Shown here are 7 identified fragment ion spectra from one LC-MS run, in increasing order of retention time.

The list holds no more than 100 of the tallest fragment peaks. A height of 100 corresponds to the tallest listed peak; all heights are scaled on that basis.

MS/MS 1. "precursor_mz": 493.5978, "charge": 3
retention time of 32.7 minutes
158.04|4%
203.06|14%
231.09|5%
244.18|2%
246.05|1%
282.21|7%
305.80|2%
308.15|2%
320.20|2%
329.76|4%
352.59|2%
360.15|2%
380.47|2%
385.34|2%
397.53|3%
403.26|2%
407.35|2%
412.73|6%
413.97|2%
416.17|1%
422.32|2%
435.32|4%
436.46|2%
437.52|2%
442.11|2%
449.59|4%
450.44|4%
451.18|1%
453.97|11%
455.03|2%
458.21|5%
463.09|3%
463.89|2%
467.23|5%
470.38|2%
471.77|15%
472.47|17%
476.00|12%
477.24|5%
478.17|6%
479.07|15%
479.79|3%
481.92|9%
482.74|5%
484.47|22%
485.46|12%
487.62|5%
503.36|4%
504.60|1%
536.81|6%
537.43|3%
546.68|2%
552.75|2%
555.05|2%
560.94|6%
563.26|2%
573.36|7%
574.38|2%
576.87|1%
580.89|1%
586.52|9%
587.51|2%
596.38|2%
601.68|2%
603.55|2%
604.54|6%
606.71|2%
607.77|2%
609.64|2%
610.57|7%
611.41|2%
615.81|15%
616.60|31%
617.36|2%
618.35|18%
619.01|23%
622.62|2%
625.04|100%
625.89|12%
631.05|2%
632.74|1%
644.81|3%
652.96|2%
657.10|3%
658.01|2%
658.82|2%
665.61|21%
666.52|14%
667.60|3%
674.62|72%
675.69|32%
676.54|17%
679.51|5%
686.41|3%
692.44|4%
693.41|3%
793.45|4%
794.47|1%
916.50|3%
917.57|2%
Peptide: MVGRELTERYPK (0.99)
From protein: Ribose import ATP-binding protein RbsA (rbsA, P36947); Taxon: Bacillus subtilis; Observed mass: 1477.772 Da
Peaks accounted for:
203.06 → a2
231.09 → b2
453.97 → y7(2+)
536.81 → b9(2+)
573.36 → b5
574.38 → b5 13C
615.81 → y10-H2O(2+)
618.35 → b10(2+)
625.04 → y10(2+)
665.61 → y11-H2O(2+)
674.62 → y11(2+)
686.41 → b6
692.44 → y5
793.45 → y6
794.47 → y6 13C
916.50 → b8
917.57 → b8 13C

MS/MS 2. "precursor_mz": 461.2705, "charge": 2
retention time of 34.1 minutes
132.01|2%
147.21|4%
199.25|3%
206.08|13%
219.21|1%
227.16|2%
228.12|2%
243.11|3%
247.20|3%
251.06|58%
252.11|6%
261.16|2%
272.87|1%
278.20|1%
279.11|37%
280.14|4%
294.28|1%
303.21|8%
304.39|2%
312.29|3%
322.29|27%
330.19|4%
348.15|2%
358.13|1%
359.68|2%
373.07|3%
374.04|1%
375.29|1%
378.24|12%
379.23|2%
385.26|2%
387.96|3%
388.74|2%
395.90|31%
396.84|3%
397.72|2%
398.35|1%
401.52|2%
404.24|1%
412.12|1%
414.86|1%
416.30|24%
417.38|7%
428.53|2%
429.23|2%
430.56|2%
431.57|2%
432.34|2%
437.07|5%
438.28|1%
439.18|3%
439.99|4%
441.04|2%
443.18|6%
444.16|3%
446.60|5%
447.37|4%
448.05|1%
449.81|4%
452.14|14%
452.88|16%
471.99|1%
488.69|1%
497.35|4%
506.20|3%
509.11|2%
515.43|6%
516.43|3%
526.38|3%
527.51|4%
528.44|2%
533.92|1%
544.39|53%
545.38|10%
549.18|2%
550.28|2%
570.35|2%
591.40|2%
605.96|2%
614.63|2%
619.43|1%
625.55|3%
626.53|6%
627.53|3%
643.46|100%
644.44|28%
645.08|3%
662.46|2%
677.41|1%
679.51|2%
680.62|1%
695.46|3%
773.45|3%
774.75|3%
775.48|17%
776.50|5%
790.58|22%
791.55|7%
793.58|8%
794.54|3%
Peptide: MFVQLRK (0.99)
From protein: Heme-degrading monooxygenase HmoA (hmoA, O31534); Taxon: Bacillus subtilis; Observed mass: 920.526 Da
Peaks accounted for:
147.21 → y1
251.06 → a2
279.11 → b2
303.21 → y2
322.29 → y5(2+)
378.24 → b3
379.23 → b3 13C
395.90 → y6(2+)
416.30 → y3
417.38 → y3 13C
452.14 → prec-H2O(2+)
506.20 → b4
526.38 → y4-H2O
544.39 → y4
545.38 → y4 13C
626.53 → y5-NH3
627.53 → y5-NH3 13C
643.46 → y5
644.44 → y5 13C
775.48 → b6
776.50 → b6 13C
790.58 → y6
791.55 → y6 13C

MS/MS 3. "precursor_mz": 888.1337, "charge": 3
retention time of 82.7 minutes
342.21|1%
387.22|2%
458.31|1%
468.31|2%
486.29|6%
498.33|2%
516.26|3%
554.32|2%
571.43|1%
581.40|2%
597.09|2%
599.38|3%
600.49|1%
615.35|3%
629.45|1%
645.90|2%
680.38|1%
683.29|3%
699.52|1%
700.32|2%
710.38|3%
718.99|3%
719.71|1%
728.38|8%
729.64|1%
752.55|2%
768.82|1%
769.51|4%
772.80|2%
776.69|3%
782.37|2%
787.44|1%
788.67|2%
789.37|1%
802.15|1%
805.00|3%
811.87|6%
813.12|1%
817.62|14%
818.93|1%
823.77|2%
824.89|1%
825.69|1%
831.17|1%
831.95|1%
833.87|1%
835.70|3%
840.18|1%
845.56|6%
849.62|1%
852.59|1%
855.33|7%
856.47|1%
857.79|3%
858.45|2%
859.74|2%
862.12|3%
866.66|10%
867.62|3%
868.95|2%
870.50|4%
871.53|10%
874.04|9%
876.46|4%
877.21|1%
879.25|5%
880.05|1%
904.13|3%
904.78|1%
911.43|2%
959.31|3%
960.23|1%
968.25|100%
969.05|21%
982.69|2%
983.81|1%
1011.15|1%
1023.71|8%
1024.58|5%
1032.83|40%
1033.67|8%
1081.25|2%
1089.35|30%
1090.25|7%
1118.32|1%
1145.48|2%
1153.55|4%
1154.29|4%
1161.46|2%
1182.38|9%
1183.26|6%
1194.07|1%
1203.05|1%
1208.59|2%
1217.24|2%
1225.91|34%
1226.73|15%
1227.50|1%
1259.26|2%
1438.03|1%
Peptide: VLSGEIEPQTGDVHMSPGERLAVLK (0.99)
From protein: Uncharacterized ABC transporter ATP-binding protein YkpA (ykpA, O31716); Taxon: Bacillus subtilis; Observed mass: 2661.379 Da
Peaks accounted for:
486.29 → b5
581.40 → b6-H2O
599.38 → b6
600.49 → b6 13C
718.99 → y13(2+)
728.38 → b7
776.69 → y14(2+)
805.00 → y15(2+)
817.62 → y23(3+)
968.25 → y18(2+)
1032.83 → y19(2+)
1089.35 → y20(2+)
1153.55 → y21(2+)
1182.38 → y22(2+)
1225.91 → y23(2+)

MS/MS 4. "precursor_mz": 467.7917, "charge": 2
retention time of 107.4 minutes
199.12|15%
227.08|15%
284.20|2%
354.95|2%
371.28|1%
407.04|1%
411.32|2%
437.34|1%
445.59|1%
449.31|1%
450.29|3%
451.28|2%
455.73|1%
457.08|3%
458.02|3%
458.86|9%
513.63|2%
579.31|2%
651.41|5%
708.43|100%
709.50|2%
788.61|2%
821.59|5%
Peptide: LLGPFFLK (0.99)
From protein: Type II restriction enzyme BsuMI component YdiS (ydiS, O34885); Taxon: Bacillus subtilis; Observed mass: 933.569 Da
Peaks accounted for:
199.12 → a2
227.08 → b2
411.32 → y7(2+)
458.86 → prec-H2O(2+)
651.41 → y5
708.43 → y6
709.50 → y6 13C
821.59 → y7

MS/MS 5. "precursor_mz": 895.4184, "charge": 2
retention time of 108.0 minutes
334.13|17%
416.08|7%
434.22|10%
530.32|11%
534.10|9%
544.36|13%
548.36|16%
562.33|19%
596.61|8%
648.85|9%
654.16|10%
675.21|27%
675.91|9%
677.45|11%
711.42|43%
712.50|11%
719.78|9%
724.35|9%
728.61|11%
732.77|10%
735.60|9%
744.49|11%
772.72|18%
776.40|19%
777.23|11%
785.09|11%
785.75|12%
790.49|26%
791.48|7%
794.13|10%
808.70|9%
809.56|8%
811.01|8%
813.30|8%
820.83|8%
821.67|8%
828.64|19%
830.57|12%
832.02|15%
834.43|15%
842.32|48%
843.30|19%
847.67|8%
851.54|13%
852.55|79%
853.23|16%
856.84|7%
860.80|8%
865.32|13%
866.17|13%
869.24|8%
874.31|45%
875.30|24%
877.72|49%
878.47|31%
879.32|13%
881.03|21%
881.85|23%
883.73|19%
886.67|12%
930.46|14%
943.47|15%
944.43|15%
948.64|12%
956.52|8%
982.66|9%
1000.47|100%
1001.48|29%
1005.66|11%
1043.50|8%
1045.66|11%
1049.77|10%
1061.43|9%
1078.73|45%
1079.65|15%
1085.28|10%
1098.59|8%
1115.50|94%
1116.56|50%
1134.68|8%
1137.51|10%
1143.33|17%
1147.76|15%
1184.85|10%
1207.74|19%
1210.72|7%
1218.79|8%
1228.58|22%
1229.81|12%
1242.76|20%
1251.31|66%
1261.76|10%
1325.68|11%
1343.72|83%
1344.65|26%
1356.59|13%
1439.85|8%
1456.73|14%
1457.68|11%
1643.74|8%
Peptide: GYLIDLDGTMYNGTEK (0.99)
From protein: 5'-nucleotidase YutF (yutF, O32125); Taxon: Bacillus subtilis; Observed mass: 1788.822 Da
Peaks accounted for:
334.13 → b3
416.08 → y4-H2O
434.22 → y4
530.32 → y5-H2O
544.36 → b5-H2O
548.36 → y5
562.33 → b5
711.42 → y6
712.50 → y6 13C
790.49 → b7
791.48 → b7 13C
842.32 → y7
843.30 → y7 13C
886.67 → prec-H2O(2+)
930.46 → b9-H2O
943.47 → y8
948.64 → b9
1000.47 → y9
1001.48 → y9 13C
1061.43 → b10-H2O
1098.59 → y10-NH3
1115.50 → y10
1116.56 → y10 13C
1210.72 → y11-H2O
1228.58 → y11
1242.76 → b11
1343.72 → y12
1344.65 → y12 13C
1356.59 → b12
1439.85 → y13-NH3
1456.73 → y13
1457.68 → y13 13C
1643.74 → b15

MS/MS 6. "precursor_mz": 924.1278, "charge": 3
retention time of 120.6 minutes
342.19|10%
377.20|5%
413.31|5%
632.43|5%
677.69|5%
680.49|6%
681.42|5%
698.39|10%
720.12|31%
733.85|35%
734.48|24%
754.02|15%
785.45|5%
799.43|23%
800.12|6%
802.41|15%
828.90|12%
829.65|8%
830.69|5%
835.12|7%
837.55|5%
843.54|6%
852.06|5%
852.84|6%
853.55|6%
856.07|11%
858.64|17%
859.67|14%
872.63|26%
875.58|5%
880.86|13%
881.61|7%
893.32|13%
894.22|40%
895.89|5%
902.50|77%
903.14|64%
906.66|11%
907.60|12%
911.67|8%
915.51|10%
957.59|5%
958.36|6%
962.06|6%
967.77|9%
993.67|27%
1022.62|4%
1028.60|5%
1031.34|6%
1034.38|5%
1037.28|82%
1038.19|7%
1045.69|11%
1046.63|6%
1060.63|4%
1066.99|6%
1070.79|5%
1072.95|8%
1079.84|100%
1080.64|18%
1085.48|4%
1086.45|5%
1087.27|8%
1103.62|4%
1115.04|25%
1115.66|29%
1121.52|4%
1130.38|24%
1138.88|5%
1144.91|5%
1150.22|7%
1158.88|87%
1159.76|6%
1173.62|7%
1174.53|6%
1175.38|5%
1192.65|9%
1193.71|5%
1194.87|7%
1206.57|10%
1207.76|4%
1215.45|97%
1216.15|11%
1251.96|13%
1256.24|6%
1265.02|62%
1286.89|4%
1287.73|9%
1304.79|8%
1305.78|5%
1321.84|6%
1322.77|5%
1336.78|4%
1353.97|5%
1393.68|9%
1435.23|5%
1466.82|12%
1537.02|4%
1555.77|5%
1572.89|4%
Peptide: NQVLSGVSFQLMPGEVHALMGENGAGK (0.90)
From protein: Ribose import ATP-binding protein RbsA (rbsA, P36947); Taxon: Bacillus subtilis; Observed mass: 2769.362 Da
Peaks accounted for:
342.19 → b3
632.43 → y7
698.39 → b7
733.85 → y15(2+)
785.45 → b8
799.43 → y16(2+)
856.07 → y17(2+)
915.51 → b9-NH3
993.67 → y19(2+)
1037.28 → y20(2+)
1060.63 → b10
1086.45 → y21(2+)
1115.04 → y22(2+)
1158.88 → y23(2+)
1173.62 → b11
1174.53 → b11 13C
1215.45 → y24(2+)
1265.02 → y25(2+)
1287.73 → b12-NH3
1304.79 → b12
1305.78 → b12 13C
1466.82 → y15

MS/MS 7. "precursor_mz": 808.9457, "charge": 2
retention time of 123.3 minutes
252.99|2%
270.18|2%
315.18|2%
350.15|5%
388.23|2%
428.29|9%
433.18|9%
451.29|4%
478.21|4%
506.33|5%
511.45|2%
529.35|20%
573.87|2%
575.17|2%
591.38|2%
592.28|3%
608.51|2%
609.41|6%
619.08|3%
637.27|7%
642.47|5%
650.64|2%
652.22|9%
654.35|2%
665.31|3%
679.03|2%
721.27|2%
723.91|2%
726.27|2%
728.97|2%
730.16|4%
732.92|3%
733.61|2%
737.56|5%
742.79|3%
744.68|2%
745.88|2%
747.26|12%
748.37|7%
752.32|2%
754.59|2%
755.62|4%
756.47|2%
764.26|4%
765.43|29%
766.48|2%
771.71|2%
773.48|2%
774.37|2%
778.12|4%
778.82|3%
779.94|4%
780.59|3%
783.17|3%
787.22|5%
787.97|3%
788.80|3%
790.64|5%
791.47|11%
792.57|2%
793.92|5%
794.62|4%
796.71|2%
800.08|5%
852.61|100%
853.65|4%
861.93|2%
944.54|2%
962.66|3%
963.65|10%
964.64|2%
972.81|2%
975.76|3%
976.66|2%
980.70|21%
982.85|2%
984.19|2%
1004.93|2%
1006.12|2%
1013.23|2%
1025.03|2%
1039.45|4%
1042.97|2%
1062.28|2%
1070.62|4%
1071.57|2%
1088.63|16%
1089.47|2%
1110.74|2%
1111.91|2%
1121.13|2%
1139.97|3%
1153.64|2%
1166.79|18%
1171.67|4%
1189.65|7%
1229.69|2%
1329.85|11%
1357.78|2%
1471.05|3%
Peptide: WTYWQPLITPALK (0.99)
From protein: Uncharacterized protein YjcH (yjcH, O31630); Taxon: Bacillus subtilis; Observed mass: 1615.877 Da
Peaks accounted for:
270.18 → b2-H2O
428.29 → y4
433.18 → b3-H2O
451.29 → b3
529.35 → y5
609.41 → a4
637.27 → b4
642.47 → y6
737.56 → y7-H2O
747.26 → b5-H2O
755.62 → y7
756.47 → y7 13C
765.43 → b5
766.48 → b5 13C
800.08 → prec-H2O(2+)
852.61 → y8
853.65 → y8 13C
962.66 → y9-H2O
963.65 → y9-NH3
964.64 → y9-NH3 13C
980.70 → y9
1070.62 → b8-H2O
1088.63 → b8
1089.47 → b8 13C
1166.79 → y10
1171.67 → b9-H2O
1189.65 → b9
1329.85 → y11
1357.78 → b11

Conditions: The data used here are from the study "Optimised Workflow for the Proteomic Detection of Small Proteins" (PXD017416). The sample was sourced from Bacillus subtilis subsp. subtilis str. 168. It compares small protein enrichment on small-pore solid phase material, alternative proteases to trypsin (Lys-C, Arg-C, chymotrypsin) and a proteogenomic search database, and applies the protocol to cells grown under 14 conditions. Sample conditions: strain: 168 trp+; material: cells; extract: Lys-C digest; method: LTQ Orbitrap Elite, CID. The proteins underwent trypsin digestion. Fragmented using CID. Fragment masses are of low resolution, good to about 0.5 m/z.